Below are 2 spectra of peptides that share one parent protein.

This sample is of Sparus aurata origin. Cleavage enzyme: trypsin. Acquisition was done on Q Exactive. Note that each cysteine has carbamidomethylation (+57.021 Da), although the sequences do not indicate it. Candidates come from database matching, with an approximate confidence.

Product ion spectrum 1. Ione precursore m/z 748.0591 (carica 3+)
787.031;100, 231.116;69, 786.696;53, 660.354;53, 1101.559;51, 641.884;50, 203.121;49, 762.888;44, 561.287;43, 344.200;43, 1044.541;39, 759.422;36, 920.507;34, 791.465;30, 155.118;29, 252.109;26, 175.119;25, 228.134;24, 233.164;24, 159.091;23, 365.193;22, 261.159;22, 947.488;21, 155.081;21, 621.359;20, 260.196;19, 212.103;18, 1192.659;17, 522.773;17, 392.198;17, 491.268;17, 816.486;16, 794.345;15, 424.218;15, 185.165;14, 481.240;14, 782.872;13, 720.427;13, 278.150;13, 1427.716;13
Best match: VMLFIGGPPTQGPGMVVGDELK, 99%
Peak labels:
787.031;100 ?, 231.116;69 b2, 786.696;53 ?, 660.354;53 y6, 1101.559;51 y11, 641.884;50 ?, 203.121;49 a2, 762.888;44 y15 2+, 561.287;43 y5, 344.200;43 b3, 1044.541;39 y10, 759.422;36 y7, 920.507;34 ?, 791.465;30 ?, 155.118;29 ?, 252.109;26 ?, 175.119;25 ?, 228.134;24 internal IGG, 233.164;24 internal LF-CO, 159.091;23 ?, 365.193;22 ?, 261.159;22 internal LF, 947.488;21 y9, 155.081;21 internal GP, 621.359;20 ?, 260.196;19 y2, 212.103;18 internal GGP, 1192.659;17 ?, 522.773;17 y10 2+, 392.198;17 internal MLF, 491.268;17 b4, 816.486;16 ?, 794.345;15 ?, 424.218;15 internal PPTQ, 185.165;14 ?, 481.240;14 internal PPTQG, 782.872;13 ?, 720.427;13 ?, 278.150;13 ?, 1427.716;13 y14

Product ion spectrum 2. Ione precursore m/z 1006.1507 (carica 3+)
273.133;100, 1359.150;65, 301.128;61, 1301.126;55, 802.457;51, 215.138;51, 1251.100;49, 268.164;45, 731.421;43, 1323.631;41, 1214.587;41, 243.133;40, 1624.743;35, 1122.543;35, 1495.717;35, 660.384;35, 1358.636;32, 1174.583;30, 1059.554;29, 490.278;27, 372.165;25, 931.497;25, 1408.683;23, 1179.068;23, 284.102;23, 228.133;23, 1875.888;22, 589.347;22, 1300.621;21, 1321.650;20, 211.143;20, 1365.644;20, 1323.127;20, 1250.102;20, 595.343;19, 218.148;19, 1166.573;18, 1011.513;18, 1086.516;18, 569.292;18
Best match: NWADAQSQIQHIESSFDQEAAAVLMAR, 90%
Peak labels:
273.133;100 a2, 1359.150;65 ?, 301.128;61 b2, 1301.126;55 ?, 802.457;51 y8, 215.138;51 internal IE-CO, 1251.100;49 ?, 268.164;45 ?, 731.421;43 y7, 1323.631;41 y24 2+ isotope, 1214.587;41 ?, 243.133;40 internal IE, 1624.743;35 y15, 1122.543;35 y20 2+, 1495.717;35 y14, 660.384;35 y6, 1358.636;32 y25 2+, 1174.583;30 y11, 1059.554;29 y10, 490.278;27 y4, 372.165;25 b3, 931.497;25 y9, 1408.683;23 y13, 1179.068;23 ?, 284.102;23 b2-NH3, 228.133;23 ?, 1875.888;22 ?, 589.347;22 y5, 1300.621;21 ?, 1321.650;20 y12, 211.143;20 ?, 1365.644;20 ?, 1323.127;20 y24 2+, 1250.102;20 ?, 595.343;19 ?, 218.148;19 ?, 1166.573;18 ?, 1011.513;18 ?, 1086.516;18 ?, 569.292;18 ?

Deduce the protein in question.
Protein transport protein SEC23 (SEC23B, A0A671TXD4).

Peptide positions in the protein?
VMLFIGGPPTQGPGMVVGDELK (291-312), NWADAQSQIQHIESSFDQEAAAVLMAR (507-533).

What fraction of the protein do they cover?
6% (49 of 770 residues).